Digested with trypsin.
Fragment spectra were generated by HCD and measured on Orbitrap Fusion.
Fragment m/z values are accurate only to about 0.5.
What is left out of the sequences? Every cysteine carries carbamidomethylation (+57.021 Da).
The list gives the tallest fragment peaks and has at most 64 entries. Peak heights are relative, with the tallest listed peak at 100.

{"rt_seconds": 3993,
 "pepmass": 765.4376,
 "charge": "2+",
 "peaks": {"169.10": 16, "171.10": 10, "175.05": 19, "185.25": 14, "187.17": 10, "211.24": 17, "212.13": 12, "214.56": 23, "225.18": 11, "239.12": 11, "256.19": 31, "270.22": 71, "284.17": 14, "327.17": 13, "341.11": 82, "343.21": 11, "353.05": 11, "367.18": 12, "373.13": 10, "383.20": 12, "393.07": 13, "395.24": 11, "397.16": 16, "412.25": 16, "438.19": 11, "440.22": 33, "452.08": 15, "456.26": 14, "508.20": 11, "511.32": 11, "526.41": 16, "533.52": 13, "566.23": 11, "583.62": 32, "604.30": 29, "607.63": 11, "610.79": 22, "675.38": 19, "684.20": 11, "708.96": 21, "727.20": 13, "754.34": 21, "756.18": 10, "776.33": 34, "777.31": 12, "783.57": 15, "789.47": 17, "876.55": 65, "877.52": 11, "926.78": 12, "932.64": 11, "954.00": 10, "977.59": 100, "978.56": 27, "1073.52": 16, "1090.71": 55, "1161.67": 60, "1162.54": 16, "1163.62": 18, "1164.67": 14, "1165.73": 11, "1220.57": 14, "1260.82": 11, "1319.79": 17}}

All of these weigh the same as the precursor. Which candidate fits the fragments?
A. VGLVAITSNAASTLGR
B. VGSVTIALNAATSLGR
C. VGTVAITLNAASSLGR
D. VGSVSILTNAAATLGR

Answer: A
How many b and y ions does each candidate match? 14 for A, 9 for B, 1 for C and 3 for D.

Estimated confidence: very strong
Matched peaks: [(175.05, "y1"), (533.52, "y5"), (604.30, "y6"), (675.38, "y7"), (789.47, "y8"), (395.24, "y8^2"), (876.55, "y9"), (977.59, "y10"), (1090.71, "y11"), (1161.67, "y12"), (1260.82, "y13"), (270.22, "b3"), (440.22, "b5"), (327.17, "y3-18"), (1073.52, "y11-17"), (412.25, "a5"), (877.52, "y9 isotope"), (978.56, "y10 isotope"), (1162.54, "y12 isotope")]